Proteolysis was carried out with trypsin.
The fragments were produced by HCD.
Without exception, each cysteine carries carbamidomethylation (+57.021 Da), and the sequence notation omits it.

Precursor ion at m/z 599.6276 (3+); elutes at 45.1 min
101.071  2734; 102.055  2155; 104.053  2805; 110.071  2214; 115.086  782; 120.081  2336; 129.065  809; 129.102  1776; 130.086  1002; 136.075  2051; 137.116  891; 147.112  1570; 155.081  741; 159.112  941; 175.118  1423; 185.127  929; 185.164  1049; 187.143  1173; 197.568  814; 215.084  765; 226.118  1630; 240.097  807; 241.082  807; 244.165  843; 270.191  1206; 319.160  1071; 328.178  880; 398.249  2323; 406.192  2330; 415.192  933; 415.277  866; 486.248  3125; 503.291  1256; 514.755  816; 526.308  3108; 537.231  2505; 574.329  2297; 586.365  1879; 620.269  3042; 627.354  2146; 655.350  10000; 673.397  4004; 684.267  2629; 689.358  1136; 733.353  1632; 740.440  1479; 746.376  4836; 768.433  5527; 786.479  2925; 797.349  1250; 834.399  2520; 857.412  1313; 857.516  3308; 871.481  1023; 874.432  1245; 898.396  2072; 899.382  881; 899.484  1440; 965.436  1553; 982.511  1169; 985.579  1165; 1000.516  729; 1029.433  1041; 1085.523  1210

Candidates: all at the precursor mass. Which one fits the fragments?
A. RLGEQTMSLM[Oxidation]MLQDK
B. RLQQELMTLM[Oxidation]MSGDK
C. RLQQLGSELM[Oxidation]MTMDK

Pick B, RLQQELMTLM[Oxidation]MSGDK.

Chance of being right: 95%
Could also be: RLQQELMTLMM[Oxidation]SGDK, 5%
Annotated peaks (best match): Q immonium = 101.071; E immonium = 102.055; M immonium = 104.053; y1-H2O = 129.102; y1-NH3 = 130.086; y1 = 147.112; b2 = 270.191; y3 = 319.160; b5++ = 328.178; b3 = 398.249; y4 = 406.192; b4 = 526.308; y5 = 537.231; y6-CH4SO = 620.269; a5 = 627.354; b5 = 655.350; y6 = 684.267; y7-CH4SO = 733.353; a6 = 740.440; b6 = 768.433; y7 = 797.349; y8-CH4SO = 834.399; y8 = 898.396; y9-CH4SO = 965.436; b8-H2O = 982.511; b8 = 1000.516; y9 = 1029.433